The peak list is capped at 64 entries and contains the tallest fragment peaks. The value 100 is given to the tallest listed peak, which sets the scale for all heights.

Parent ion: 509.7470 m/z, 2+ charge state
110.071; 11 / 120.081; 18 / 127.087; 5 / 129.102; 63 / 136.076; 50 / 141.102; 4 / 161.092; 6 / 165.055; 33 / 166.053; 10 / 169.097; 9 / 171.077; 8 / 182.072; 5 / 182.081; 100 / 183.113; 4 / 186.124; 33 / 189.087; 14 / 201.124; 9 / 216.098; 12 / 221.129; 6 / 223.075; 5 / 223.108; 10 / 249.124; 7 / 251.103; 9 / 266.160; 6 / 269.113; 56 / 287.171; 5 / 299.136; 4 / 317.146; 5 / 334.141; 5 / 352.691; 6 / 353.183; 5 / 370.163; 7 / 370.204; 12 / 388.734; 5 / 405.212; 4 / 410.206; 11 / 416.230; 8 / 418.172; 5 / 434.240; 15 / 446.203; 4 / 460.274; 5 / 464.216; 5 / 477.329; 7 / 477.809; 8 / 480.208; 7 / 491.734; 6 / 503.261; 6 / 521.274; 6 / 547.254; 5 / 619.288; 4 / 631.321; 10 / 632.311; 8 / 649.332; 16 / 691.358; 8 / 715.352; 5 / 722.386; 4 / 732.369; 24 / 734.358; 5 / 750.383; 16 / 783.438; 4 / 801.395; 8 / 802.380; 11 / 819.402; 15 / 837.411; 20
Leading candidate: GKTFSQTSY [0.99]
Modifications: none; Elemental formula: C45H67N11O16; Calculated monoisotopic mass: 1017.4767 Da; Error: +2.7 ppm; Cleavages seen: 7 of 8; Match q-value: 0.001; Protein: Zinc finger protein 845 (ZNF845, Q96IR2); Residues: 333-341; Stretches of unproven order: G1-K2
Peak assignments: 182.081 -> y1 | 269.113 -> y2 | 136.076 -> immonium Y | 186.124 -> b2 | 732.369 -> b7-H2O | 837.411 -> b8 | 120.081 -> immonium F | 649.332 -> b6 | 750.383 -> b7 | 819.402 -> b8-H2O | 434.240 -> b4 | 189.087 -> int TS | 216.098 -> int SQ | 410.206 -> b8-H2O^2 | 631.321 -> b6-H2O | 251.103 -> y2-H2O | 169.097 -> b2-NH3 | 171.077 -> int TS-H2O | 632.311 -> b6-NH3 | 416.230 -> b4-H2O | 480.208 -> y4-H2O | 249.124 -> int TF | 370.163 -> y3 | 521.274 -> b5 | 503.261 -> b5-H2O | 161.092 -> int TS-CO | 221.129 -> int TF-CO | 287.171 -> b3 | 317.146 -> int SQT | 464.216 -> int TFSQ | 299.136 -> int SQT-H2O | 722.386 -> a7

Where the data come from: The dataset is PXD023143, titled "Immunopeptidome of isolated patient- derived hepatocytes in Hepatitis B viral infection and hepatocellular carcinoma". Species of origin: Homo sapiens. Sample details: extract: HLA-I bound peptides (immunoprecipitation). The peptides under study were measured in the absence of a protease digestion step. Instrument: Orbitrap Fusion Lumos (fragmentation by HCD).